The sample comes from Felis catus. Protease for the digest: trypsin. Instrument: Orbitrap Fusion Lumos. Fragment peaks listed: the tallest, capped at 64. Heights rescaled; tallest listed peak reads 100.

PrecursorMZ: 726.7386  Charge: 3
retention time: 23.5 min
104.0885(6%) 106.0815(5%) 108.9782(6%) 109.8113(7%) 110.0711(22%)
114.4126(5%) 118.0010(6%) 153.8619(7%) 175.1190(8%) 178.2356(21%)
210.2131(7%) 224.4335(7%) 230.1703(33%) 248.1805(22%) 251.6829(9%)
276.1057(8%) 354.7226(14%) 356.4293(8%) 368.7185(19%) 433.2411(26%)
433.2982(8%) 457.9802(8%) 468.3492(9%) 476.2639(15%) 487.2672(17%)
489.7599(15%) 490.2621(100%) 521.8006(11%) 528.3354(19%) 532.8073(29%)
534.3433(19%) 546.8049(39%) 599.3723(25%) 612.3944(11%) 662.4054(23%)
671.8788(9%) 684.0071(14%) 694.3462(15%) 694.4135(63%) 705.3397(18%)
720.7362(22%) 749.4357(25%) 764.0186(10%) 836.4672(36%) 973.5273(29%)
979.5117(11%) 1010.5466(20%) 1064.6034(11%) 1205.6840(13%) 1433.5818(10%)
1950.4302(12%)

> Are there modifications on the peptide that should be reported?
Yes. The peptide carries the following: a TMT 6/10/11-plex tag on the N-terminus and a TMT 6/10/11-plex tag on K17.

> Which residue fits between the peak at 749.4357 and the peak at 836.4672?
The gap comes to 87.0315. The residue that fits is serine (S), residue mass 87.0320.

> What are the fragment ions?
{"110.0711": "imm H", "230.1703": "whole tag", "368.7185": "b5++", "433.2411": "b6++", "433.2982": "y2+", "487.2672": "y8++", "490.2621": "b7++", "528.3354": "b3+", "534.3433": "y3+", "546.8049": "b8++", "599.3723": "b4+", "662.4054": "y5+", "671.8788": "b10++", "720.7362": "prec-H2O+++", "749.4357": "y6+", "836.4672": "y7+", "973.5273": "y8+", "979.5117": "b7+", "1205.6840": "b9+"}

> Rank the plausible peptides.
(tmt)-VAQAHENIIHSSGATGK(tmt), secure